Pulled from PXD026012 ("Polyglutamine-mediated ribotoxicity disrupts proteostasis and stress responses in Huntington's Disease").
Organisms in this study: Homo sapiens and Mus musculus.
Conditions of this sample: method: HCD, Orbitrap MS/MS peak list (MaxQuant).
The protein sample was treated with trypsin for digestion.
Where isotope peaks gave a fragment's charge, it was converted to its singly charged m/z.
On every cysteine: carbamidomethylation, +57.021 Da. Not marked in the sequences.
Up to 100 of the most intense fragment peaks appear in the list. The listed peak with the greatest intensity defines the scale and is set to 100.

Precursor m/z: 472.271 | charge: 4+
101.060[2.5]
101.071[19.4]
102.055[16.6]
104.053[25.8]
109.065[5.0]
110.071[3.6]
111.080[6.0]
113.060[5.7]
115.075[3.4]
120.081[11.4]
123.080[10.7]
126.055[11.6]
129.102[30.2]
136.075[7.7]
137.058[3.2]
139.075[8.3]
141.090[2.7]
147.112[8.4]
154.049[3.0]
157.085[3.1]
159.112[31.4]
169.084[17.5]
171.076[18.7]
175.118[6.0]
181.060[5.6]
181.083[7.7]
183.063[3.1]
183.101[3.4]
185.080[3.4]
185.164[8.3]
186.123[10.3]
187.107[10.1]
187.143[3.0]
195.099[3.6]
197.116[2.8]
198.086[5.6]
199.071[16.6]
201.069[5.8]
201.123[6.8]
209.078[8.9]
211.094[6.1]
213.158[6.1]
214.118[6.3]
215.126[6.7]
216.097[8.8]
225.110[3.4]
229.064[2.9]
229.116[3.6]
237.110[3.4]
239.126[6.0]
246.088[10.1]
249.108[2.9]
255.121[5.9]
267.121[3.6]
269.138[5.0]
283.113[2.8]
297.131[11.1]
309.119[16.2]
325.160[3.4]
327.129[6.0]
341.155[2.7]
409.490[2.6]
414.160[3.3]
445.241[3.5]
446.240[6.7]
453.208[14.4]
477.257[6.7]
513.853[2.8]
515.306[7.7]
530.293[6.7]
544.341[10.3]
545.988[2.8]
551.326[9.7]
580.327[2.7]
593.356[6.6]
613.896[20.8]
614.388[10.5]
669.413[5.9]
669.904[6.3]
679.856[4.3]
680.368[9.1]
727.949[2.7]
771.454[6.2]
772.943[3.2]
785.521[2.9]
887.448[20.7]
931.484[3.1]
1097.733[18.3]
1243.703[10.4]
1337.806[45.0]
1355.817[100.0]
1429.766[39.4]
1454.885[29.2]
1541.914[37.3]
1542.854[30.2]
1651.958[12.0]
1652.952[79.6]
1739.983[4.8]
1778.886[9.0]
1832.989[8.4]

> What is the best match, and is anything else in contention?
- ESQSVEEALKKLGIQVK [very high]

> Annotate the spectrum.
1355.82 → y12
1652.95 → y15-NH3
1337.81 → y12-H2O
1541.91 → y14
129.10 → y1-H2O
1454.89 → y13
613.90 → y11++
101.07 → immonium Q
1097.73 → y10
199.07 → b2-H2O
102.06 → a1
1651.96 → y15-H2O
544.34 → y5
147.11 → y1
669.90 → y12-NH3++
771.45 → y14++
327.13 → b3-H2O
669.41 → y12-H2O++
1739.98 → y16-NH3
414.16 → b4-H2O
785.52 → y7
513.85 → y9++
727.95 → y13++

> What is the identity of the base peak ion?
Peak at m/z 1355.817, assigned y12: the last 12 residues (EEALKKLGIQVK), charge 1+.

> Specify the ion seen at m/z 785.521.
Peak m/z 785.521 -> y7: the last 7 residues (KLGIQVK), charge 1+.

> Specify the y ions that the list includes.
y1, y5, y7, y9, y10, y11, y12, y13 and y14.